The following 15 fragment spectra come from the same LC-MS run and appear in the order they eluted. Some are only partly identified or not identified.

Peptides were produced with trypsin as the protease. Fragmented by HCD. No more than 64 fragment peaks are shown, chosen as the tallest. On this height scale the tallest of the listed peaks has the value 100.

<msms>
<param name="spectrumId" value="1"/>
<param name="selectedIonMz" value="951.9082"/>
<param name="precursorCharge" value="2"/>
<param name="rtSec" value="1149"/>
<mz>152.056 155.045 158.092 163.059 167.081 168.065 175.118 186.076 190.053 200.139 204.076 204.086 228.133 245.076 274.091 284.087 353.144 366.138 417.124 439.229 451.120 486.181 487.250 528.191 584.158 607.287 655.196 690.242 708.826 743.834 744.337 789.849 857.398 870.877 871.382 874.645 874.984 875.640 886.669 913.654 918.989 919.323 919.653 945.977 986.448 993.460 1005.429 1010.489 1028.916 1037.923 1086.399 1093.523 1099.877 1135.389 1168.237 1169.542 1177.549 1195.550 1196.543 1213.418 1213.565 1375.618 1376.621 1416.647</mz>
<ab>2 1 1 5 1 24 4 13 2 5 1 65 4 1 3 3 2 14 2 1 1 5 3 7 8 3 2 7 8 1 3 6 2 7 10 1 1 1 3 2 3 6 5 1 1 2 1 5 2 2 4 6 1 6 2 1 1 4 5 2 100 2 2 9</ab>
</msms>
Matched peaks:
mz,ion
175.118,y1 +R
439.229,y3 +YT
228.133,b2 +NI
158.092,y1-17
200.139,a2
168.065,oxonium HexNAc-2H2O
186.076,oxonium HexNAc-H2O
204.086,oxonium HexNAc
366.138,oxonium HexHexNAc
528.191,oxonium Hex2HexNAc
607.287,Y1^2
708.826,Y2^2
789.849,Y3^2
870.877,Y4^2
1010.489,Y0
1213.565,Y1
1416.647,Y2
871.382,Y4^2 13C
Suggested sequence: NIETN(+892.32)YTR [high, 90%]
Share of listed intensity explained: 70%

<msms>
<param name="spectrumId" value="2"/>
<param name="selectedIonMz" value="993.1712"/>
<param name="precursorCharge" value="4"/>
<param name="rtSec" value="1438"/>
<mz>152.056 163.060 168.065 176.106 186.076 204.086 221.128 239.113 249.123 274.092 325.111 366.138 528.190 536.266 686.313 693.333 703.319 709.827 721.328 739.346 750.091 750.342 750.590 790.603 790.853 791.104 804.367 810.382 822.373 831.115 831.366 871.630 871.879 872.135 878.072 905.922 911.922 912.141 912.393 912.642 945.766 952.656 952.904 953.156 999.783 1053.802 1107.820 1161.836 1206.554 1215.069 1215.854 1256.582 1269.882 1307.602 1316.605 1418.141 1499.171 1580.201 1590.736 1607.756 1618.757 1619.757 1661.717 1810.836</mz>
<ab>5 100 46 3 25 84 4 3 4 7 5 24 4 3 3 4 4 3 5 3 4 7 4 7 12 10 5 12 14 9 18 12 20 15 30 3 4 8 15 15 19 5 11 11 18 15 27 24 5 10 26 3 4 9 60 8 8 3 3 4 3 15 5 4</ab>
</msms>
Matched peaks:
mz,ion
536.266,y5
1607.756,y14
249.123,b2 +FT
721.328,b6
822.373,b7 +T
1307.602,y11-17
1590.736,y14-17
703.319,b6-18
804.367,b7-18
221.128,a2
693.333,a6
168.065,oxonium HexNAc-2H2O
186.076,oxonium HexNAc-H2O
204.086,oxonium HexNAc
366.138,oxonium HexHexNAc
528.190,oxonium Hex2HexNAc
750.091,Y3^4
790.603,Y4^4
810.382,Y0^3
831.115,Y5^4
878.072,Y1^3
945.766,Y2^3
999.783,Y3^3
1053.802,Y4^3
1107.820,Y5^3
1215.069,Y0^2
1316.605,Y1^2
1418.141,Y2^2
1499.171,Y3^2
1580.201,Y4^2
239.113,int. HT
750.342,Y3^4 13C
750.590,Y3^4 13C2
790.853,Y4^4 13C
791.104,Y4^4 13C2
831.366,Y5^4 13C
Suggested sequence: FTFTSHTPGEHQIC(+57.02)LHSN(+1540.53)STK [high, 90%]
Share of listed intensity explained: 61%

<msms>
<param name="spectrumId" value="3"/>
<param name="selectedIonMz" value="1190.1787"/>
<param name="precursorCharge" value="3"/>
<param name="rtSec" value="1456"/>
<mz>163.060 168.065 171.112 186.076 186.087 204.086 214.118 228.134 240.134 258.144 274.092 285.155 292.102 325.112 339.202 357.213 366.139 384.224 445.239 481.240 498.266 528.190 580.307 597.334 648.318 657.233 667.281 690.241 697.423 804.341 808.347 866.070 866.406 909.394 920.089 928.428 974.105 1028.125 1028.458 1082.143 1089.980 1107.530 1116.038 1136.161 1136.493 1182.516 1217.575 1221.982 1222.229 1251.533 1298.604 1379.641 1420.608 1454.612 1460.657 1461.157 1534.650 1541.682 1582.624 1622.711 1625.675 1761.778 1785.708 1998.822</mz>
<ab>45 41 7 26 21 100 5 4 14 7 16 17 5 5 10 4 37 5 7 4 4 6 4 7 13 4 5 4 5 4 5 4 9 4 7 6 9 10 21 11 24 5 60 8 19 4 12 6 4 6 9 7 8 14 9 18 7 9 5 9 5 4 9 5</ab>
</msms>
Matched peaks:
mz,ion
667.281,y6
804.341,y7 +H
171.112,b2 +VA
258.144,b3 +S
357.213,b4 +V
697.423,b7 +INI
1541.682,y14-17
240.134,b3-18
339.202,b4-18
168.065,oxonium HexNAc-2H2O
186.076,oxonium HexNAc-H2O
204.086,oxonium HexNAc
366.139,oxonium HexHexNAc
528.190,oxonium Hex2HexNAc
866.070,Y3^3
920.089,Y4^3
974.105,Y5^3
1116.038,Y1^2
1217.575,Y2^2
1298.604,Y3^2
1379.641,Y4^2
1460.657,Y5^2
228.134,int. IN
866.406,Y3^3 13C
1461.157,Y5^2 13C
Suggested sequence: VASVININPNTTHSTGSC(+57.02)R carrying about 1541 Da of N-glycan of unsettled composition [high, 90%]

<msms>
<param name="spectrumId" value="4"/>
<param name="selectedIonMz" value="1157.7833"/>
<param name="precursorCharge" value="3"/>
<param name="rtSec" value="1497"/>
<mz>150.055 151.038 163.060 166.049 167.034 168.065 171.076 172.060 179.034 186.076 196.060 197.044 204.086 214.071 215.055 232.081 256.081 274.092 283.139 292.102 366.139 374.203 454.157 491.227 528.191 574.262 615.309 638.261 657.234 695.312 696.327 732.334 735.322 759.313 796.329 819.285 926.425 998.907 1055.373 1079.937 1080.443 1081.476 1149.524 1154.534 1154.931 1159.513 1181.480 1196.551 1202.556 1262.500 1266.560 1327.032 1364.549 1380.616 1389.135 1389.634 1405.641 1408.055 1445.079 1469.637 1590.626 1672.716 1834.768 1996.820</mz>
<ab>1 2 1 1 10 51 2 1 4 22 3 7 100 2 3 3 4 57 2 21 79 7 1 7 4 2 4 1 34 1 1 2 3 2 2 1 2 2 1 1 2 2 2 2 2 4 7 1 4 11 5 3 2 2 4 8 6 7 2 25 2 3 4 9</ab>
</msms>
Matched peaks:
mz,ion
491.227,y4
638.261,y5 +M(+15.99)
796.329,y7 +SA
574.262,y5-64
732.334,y7-64
759.313,b7-17
168.065,oxonium HexNAc-2H2O
186.076,oxonium HexNAc-H2O
204.086,oxonium HexNAc
274.092,oxonium NeuAc-H2O
292.102,oxonium NeuAc
366.139,oxonium HexHexNAc
528.191,oxonium Hex2HexNAc
657.234,oxonium HexHexNAcNeuAc
735.322,Y1^2
998.907,Y4^2
1079.937,Y5^2
1266.560,Y0
1469.637,Y1
1672.716,Y2
1834.768,Y3
1996.820,Y4
1080.443,Y5^2 13C
Suggested sequence: LGN(+2204.77)WSAM(+15.99)PSC(+57.02)K [high, 90%]
Share of listed intensity explained: 76%

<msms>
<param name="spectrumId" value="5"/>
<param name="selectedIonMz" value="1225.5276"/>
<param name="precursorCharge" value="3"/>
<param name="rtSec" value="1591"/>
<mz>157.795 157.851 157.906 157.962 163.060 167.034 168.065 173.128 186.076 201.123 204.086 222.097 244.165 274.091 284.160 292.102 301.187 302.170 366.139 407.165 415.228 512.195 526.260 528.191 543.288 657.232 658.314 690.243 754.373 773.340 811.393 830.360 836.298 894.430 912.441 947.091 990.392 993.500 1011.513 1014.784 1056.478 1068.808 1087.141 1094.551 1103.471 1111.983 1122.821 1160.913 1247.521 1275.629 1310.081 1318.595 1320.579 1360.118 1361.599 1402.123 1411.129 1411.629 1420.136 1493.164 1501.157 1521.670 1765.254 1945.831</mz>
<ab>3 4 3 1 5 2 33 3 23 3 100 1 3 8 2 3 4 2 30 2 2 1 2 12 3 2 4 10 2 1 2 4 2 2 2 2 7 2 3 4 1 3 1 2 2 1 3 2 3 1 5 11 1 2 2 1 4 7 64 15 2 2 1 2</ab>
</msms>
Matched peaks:
mz,ion
244.165,y2 +PK
301.187,y3 +G
415.228,y4 +N
543.288,y5 +Q
658.314,y6 +D
773.340,y7 +D
830.360,y8 +G
990.392,y9 +C(+57.02)
1103.471,y10 +I
1247.521,y12 +GS
201.123,b2 +TV
302.170,b3 +T
754.373,b7
811.393,b8 +G
912.441,b9 +T
1011.513,b10 +V
1275.629,b12 +TY
526.260,y5-17
284.160,b3-18
894.430,b9-18
993.500,b10-18
1094.551,b11-18
173.128,a2
168.065,oxonium HexNAc-2H2O
186.076,oxonium HexNAc-H2O
204.086,oxonium HexNAc
366.139,oxonium HexHexNAc
512.195,oxonium HexHexNAcFuc
528.191,oxonium Hex2HexNAc
947.091,Y1^3
1014.784,Y2^3
1068.808,Y3^3
1122.821,Y4^3
1318.595,Y0^2
1420.136,Y1^2
1493.164,Y1+Fuc^2
1521.670,Y2^2
Suggested sequence: TVTISDHGTVTYNGSIC(+57.02)GDDQNGPK with an N-glycan of about 1038 Da, composition not settled [high, 90%]

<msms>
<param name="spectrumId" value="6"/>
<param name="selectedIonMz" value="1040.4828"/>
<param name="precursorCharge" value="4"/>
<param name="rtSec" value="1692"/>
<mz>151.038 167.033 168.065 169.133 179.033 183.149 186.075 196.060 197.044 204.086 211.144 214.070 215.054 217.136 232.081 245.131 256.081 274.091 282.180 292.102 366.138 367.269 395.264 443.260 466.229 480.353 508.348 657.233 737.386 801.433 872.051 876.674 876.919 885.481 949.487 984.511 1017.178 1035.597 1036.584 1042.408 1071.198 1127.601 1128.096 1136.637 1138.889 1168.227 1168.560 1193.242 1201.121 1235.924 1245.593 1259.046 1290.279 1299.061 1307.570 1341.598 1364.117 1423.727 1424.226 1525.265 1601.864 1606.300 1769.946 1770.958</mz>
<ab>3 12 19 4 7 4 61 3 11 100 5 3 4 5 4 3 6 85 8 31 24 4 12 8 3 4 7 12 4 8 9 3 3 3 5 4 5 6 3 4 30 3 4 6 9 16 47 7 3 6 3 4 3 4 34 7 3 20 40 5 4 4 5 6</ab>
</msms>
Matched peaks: no ion series assigned
Suggested sequence: none found

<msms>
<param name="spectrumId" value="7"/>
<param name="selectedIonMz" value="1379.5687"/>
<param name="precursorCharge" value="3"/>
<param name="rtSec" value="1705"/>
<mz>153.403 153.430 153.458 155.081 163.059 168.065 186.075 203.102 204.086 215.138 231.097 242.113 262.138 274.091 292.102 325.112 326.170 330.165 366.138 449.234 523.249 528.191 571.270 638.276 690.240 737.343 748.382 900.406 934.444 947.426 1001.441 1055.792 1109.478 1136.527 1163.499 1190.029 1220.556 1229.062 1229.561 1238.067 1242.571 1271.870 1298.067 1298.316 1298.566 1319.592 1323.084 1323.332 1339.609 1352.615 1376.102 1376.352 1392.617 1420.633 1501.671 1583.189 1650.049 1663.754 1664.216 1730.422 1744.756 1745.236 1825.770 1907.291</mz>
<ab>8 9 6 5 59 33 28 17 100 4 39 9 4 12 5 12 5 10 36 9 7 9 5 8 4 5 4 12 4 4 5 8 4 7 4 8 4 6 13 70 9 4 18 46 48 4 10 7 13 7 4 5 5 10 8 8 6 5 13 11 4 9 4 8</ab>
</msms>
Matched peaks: no ion series assigned
Suggested sequence: no peptide assigned

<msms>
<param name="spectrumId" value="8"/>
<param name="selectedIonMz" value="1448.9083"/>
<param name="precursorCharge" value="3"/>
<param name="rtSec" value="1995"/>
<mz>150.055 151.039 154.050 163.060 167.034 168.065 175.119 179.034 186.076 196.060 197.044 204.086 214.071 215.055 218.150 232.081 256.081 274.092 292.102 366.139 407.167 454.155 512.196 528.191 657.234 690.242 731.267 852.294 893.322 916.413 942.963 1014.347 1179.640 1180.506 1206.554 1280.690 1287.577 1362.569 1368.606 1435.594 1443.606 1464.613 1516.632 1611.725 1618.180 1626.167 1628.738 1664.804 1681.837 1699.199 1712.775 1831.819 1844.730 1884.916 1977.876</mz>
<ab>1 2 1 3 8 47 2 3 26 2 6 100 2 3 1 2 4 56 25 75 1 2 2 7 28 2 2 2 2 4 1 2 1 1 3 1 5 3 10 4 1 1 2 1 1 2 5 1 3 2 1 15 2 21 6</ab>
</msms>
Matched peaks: no ion series assigned
Suggested sequence: no confident match

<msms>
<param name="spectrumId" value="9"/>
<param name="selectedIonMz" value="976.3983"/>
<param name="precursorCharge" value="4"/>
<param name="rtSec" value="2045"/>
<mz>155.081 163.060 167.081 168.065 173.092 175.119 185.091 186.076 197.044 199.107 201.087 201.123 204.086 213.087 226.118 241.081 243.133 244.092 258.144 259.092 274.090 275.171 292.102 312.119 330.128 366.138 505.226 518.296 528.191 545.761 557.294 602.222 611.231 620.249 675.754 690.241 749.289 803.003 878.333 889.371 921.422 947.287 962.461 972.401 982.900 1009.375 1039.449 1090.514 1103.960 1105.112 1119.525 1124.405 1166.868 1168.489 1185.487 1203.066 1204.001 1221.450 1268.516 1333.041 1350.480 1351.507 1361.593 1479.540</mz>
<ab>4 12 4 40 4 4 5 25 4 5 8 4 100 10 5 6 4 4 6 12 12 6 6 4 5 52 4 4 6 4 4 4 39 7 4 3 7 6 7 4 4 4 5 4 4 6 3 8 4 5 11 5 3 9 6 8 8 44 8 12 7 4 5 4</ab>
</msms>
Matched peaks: no ion series assigned
Suggested sequence: no reliable match

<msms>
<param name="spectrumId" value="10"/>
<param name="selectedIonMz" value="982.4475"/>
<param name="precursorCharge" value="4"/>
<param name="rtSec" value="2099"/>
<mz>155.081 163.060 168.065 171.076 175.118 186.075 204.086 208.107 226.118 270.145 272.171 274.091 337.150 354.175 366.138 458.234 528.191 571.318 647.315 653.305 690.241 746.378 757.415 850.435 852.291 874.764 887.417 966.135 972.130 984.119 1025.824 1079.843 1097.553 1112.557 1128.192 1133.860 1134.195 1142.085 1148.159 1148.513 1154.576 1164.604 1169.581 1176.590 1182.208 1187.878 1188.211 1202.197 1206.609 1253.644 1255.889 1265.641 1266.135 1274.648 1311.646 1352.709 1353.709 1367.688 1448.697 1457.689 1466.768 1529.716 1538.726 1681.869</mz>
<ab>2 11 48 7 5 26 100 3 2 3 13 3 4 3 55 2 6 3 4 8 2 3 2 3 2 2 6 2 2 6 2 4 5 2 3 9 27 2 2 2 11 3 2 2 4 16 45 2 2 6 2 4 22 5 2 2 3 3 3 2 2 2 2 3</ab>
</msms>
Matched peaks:
mz,ion
175.118,y1 +R
653.305,y5
887.417,y7 +PH
1097.553,y9 +PL
1154.576,y10 +G
1253.644,y11 +V
1352.709,y12 +V
1681.869,y15 +SEL
226.118,b2 +QP
354.175,b3 +Q
208.107,b2-18
337.150,b3-17
647.315,b6-17
168.065,oxonium HexNAc-2H2O
186.075,oxonium HexNAc-H2O
204.086,oxonium HexNAc
366.138,oxonium HexHexNAc
528.191,oxonium Hex2HexNAc
1025.824,Y4^3
1079.843,Y5^3
1274.648,Y1^2
155.081,int. GP
1353.709,y12 13C
Suggested sequence: QPQPNVSELVVGPLPHPSYMR with an N-glycan of about 1582 Da, composition not settled [high, 90%]

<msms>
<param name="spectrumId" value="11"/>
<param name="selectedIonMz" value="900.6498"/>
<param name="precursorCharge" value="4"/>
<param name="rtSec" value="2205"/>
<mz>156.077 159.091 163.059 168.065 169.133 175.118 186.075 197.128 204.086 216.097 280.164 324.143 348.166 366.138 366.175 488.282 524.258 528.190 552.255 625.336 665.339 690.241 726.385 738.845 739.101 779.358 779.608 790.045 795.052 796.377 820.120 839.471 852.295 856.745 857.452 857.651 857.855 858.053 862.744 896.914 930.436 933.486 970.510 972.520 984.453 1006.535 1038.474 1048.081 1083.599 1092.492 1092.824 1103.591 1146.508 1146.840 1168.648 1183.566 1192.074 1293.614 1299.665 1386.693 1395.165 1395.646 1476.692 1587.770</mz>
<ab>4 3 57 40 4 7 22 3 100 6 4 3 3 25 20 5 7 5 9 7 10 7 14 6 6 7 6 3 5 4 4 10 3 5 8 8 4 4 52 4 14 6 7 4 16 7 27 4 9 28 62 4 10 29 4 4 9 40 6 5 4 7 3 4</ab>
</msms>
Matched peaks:
mz,ion
175.118,y1 +R
488.282,y4 +ALE
625.336,y5 +H
726.385,y6 +T
839.471,y7 +I
970.510,y8 +M
1083.599,y9 +L
1299.665,y11 +SE
1386.693,y12 +S
1587.770,y14 +SN
366.175,b3 +LDH
552.255,b4 +W
665.339,b5 +L
796.377,b6 +M
348.166,b3-18
1395.646,b12-18
524.258,a4
168.065,oxonium HexNAc-2H2O
186.075,oxonium HexNAc-H2O
204.086,oxonium HexNAc
366.138,oxonium HexHexNAc
528.190,oxonium Hex2HexNAc
795.052,Y0^3
862.744,Y1^3
930.436,Y2^3
984.453,Y3^3
1038.474,Y4^3
1092.492,Y5^3
1192.074,Y0^2
1293.614,Y1^2
1395.165,Y2^2
324.143,int. HW
159.091,imm. W
1092.824,Y5^3 13C
Suggested sequence: LDHWLMSN(+1216.42)SSELMITHALER [high, 90%]
Share of listed intensity explained: 72%

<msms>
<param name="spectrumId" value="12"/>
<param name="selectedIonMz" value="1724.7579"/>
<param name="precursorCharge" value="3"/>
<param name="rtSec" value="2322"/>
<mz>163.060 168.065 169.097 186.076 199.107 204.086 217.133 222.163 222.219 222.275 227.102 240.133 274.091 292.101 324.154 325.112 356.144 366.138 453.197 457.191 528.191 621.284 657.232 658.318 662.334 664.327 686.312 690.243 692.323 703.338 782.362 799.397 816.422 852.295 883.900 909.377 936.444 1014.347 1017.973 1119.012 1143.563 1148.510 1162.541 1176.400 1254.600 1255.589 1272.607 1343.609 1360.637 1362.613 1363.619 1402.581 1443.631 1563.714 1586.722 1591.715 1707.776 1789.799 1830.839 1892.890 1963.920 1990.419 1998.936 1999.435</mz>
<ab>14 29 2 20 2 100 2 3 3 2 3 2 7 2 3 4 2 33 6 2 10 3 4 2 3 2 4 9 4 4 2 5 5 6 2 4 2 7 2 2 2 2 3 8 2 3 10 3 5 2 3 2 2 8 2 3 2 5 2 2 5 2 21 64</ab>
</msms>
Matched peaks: no ion series assigned
Suggested sequence: none found

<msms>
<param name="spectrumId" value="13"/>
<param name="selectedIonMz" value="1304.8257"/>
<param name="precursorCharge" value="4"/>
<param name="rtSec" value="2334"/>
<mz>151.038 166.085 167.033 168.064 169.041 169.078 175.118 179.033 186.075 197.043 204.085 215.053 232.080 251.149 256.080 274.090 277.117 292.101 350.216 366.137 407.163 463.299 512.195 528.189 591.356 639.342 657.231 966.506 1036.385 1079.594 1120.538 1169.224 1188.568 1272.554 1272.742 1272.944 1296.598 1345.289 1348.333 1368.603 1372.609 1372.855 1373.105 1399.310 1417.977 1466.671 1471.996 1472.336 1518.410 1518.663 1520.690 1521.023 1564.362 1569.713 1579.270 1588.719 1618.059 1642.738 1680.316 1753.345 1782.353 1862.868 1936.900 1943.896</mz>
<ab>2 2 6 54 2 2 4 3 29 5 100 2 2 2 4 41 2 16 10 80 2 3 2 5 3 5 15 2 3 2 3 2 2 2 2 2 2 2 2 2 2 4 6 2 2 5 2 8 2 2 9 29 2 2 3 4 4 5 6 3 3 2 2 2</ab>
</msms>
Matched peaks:
mz,ion
175.118,y1 +R
639.342,y5
350.216,b3 +VIH
463.299,b4 +L
591.356,b5 +Q
966.506,b8 +FNN
1079.594,b9 +I
168.064,oxonium HexNAc-2H2O
186.075,oxonium HexNAc-H2O
204.085,oxonium HexNAc
274.090,oxonium NeuAc-H2O
292.101,oxonium NeuAc
366.137,oxonium HexHexNAc
512.195,oxonium HexHexNAcFuc
528.189,oxonium Hex2HexNAc
657.231,oxonium HexHexNAcNeuAc
1120.538,Y1^3
1169.224,Y1+Fuc^3
1680.316,Y1^2
1753.345,Y1+Fuc^2
1862.868,Y3^2
1943.896,Y4^2
251.149,int. IH
Suggested sequence: VIHLQFNNIASITDDTFC(+57.02)KAN(+2059.73)DTSYIR [high, 90%]
Share of listed intensity explained: 72%

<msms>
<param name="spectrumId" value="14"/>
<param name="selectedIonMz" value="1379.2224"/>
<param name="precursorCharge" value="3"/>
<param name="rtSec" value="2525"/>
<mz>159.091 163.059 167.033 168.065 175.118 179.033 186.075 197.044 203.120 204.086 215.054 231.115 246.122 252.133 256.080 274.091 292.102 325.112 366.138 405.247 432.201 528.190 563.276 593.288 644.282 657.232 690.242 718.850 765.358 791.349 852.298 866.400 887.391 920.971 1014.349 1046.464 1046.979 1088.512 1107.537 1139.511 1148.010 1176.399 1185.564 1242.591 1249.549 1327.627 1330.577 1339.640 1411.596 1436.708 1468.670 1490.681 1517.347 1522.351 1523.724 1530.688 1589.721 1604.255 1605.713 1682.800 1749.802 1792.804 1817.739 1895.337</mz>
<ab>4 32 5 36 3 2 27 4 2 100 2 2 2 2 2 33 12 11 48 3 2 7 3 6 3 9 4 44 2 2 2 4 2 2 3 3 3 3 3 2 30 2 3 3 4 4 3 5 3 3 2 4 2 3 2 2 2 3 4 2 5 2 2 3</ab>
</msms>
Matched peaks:
mz,ion
175.118,y1 +R
246.122,y4^2 +MAN
231.115,b2 +VM
1530.688,b12
1107.537,y10-17
1411.596,b11-18
203.120,a2
168.065,oxonium HexNAc-2H2O
186.075,oxonium HexNAc-H2O
204.086,oxonium HexNAc
274.091,oxonium NeuAc-H2O
292.102,oxonium NeuAc
366.138,oxonium HexHexNAc
528.190,oxonium Hex2HexNAc
657.232,oxonium HexHexNAcNeuAc
887.391,Y3^3
1046.464,Y0^2
1148.010,Y1^2
1249.549,Y2^2
1330.577,Y3^2
159.091,imm. W
Suggested sequence: VMSWWDYGYQITAMANR, glycosylated (about 2044 Da of glycan, composition uncertain) [high, 90%]

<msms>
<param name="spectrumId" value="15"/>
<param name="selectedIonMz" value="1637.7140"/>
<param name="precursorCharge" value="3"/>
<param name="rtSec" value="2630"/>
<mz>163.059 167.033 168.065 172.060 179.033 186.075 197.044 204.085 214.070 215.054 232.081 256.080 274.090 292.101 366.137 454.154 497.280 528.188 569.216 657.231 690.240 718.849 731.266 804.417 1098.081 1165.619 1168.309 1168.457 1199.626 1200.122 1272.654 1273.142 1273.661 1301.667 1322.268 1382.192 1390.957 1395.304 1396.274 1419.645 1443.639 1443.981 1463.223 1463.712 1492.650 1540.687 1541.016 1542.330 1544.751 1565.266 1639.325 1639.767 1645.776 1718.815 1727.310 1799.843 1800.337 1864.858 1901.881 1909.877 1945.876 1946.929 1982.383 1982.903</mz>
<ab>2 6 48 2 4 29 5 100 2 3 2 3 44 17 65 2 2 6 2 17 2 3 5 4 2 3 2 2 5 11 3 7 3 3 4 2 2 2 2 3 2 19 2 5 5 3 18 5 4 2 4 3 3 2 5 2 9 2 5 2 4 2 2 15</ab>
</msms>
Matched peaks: no ion series assigned
Suggested sequence: unknown